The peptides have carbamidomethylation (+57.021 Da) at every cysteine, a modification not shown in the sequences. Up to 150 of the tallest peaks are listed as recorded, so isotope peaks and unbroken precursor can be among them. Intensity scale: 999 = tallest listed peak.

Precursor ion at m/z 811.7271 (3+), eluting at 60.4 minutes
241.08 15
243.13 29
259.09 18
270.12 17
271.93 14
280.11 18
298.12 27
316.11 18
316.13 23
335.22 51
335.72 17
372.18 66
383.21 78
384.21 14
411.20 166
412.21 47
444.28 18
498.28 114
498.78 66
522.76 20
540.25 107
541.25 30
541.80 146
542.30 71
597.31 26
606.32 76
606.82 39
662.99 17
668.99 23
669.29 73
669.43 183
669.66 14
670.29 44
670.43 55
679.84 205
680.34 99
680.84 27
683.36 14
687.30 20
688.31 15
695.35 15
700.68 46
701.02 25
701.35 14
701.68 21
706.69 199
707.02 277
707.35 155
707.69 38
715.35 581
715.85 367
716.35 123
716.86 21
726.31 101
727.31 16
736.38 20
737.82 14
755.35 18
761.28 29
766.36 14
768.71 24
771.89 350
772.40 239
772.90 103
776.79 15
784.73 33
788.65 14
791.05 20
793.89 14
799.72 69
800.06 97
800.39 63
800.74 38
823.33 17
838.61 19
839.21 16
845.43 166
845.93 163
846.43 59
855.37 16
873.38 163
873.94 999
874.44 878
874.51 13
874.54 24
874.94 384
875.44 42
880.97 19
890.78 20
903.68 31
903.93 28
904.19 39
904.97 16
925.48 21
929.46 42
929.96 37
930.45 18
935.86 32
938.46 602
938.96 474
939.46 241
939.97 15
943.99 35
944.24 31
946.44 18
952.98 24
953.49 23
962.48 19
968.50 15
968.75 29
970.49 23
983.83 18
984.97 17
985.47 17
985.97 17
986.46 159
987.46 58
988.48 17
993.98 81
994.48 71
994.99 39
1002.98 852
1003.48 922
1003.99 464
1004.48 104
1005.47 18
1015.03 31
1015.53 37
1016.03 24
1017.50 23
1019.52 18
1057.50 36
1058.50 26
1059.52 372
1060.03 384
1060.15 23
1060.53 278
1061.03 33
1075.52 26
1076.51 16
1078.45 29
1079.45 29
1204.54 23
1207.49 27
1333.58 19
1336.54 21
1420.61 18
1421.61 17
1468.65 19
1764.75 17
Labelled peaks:
y4: 444.28
y6: 669.43
y6 2+: 335.22
y9 2+: 498.28
y10 2+: 541.80
y11 2+: 606.32
y12 2+: 679.84
y13 2+: 715.35
y14 2+: 771.89
y15 2+: 845.43
y16 2+: 873.94
y17 2+: 938.46
y18 2+: 1002.98
y18 3+: 668.99
y19 2+: 1059.52
y19 3+: 706.69
y20 3+: 768.71
b2: 316.13
b5: 687.30
b15: 1764.75
y11-H2O 2+: 597.31
y13-CH4SO 2+: 683.36
y17-H2O 2+: 929.46
y18-H2O 2+: 993.98
b2-H2O: 298.12
b3-H2O: 411.20
b4-H2O: 540.25
b5-H2O: 669.29
b6-H2O: 726.31
b7-H2O: 873.38
b8-H2O: 986.46
b9-H2O: 1057.50
b10-H2O: 1204.54
b11-H2O: 1333.58
b12-H2O: 1420.61
internal EE-H2O: 241.08
internal IE: 243.13
internal EE: 259.09
internal EEG: 316.11
internal IEE: 372.18
y6 2+ isotope: 335.72
b3-H2O isotope: 412.21
y9 2+ isotope: 498.78
b4-H2O isotope: 541.25
y10 2+ isotope: 542.30
y11 2+ isotope: 606.82
b5-H2O isotope: 670.29
y6 isotope: 670.43
y12 2+ isotope: 680.34
y12 2+ 2nd isotope: 680.84
b5 isotope: 688.31
y19 3+ isotope: 707.02
y19 3+ 2nd isotope: 707.35
y19 3+ 3rd isotope: 707.69
y13 2+ isotope: 715.85
y13 2+ 2nd isotope: 716.35
y13 2+ 3rd isotope: 716.86
b6-H2O isotope: 727.31
y14 2+ isotope: 772.40
y14 2+ 2nd isotope: 772.90
y15 2+ isotope: 845.93
y15 2+ 2nd isotope: 846.43
y16 2+ isotope: 874.44
y16 2+ 2nd isotope: 874.94
y16 2+ 3rd isotope: 875.44
y17-H2O 2+ isotope: 929.96
y17-H2O 2+ 2nd isotope: 930.45
y17 2+ isotope: 938.96
y17 2+ 2nd isotope: 939.46
y17 2+ 3rd isotope: 939.97
b8-H2O isotope: 987.46
b8-H2O 2nd isotope: 988.48
y18-H2O 2+ isotope: 994.48
y18-H2O 2+ 2nd isotope: 994.99
y18 2+ isotope: 1003.48
y18 2+ 2nd isotope: 1003.99
y18 2+ 3rd isotope: 1004.48
b9-H2O isotope: 1058.50
y19 2+ isotope: 1060.03
y19 2+ 2nd isotope: 1060.53
y19 2+ 3rd isotope: 1061.03
b12-H2O isotope: 1421.61
Candidate: EWIEEGFIAM[Oxidation]ESPNDPKPSIK
Certainty: confident, 98%
Alternatives: none
Intensity explained: 88%
Cleavages seen: 14 of 20
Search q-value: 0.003
Order taken from the database: P13-D15, P16-K17, P18-K21

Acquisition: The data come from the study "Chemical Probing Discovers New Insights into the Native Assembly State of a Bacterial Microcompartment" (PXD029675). This one is from Salmonella enterica subsp. enterica serovar Typhimurium str. LT2. Experimental condition: strain: LT2; treatment: DSSO cross-linker. The digest was prepared with trypsin. Instrument: Orbitrap Fusion Lumos (fragmentation by CID).